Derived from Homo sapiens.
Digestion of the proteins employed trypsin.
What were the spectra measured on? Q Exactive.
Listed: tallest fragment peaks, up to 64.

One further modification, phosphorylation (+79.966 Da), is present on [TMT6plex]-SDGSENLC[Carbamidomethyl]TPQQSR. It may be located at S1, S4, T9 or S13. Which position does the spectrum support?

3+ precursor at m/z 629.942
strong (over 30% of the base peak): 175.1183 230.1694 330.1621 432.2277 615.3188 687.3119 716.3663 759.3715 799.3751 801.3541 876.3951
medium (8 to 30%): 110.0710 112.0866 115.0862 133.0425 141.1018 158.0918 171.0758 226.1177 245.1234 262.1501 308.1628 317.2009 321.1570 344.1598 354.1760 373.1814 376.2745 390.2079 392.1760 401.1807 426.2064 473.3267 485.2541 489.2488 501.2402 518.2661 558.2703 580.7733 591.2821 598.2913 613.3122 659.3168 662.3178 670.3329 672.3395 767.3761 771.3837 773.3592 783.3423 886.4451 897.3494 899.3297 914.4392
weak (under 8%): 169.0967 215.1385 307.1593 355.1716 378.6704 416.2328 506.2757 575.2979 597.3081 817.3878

S4 fits b1 at 317.2009, b2 at 432.2277 and b3 at 489.2488; the alternative, S1, fails to. y6 at 716.3663, y7 at 876.3951 and b6 at 899.3297 can be explained by S4 but not by T9. S4, not S13, is consistent with y5 at 615.3188, y6 at 716.3663 and y7 at 876.3951. The site is S4: [TMT6plex]-SDGS[Phospho]ENLC[Carbamidomethyl]TPQQSR.

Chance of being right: 99%
Peak labels:
y1	175.1183
y2	262.1501
y3	390.2079
y4	518.2661
y5	615.3188
y5^2	308.1628
y6	716.3663
y7	876.3951
b1	317.2009
b2	432.2277
b3	489.2488
b6	899.3297
y1-17	158.0918
y2-17	245.1234
y3-17	373.1814
y4-17	501.2402
y5-18	597.3081
y5-17	598.2913
b4-98	558.2703
b5-98	687.3119
b6-98	801.3541
b7-98	914.4392
int. PQ	226.1177
int. PQQ	354.1760
imm R-17	112.0866
imm C(cam)	133.0425
cleaved tag	230.1694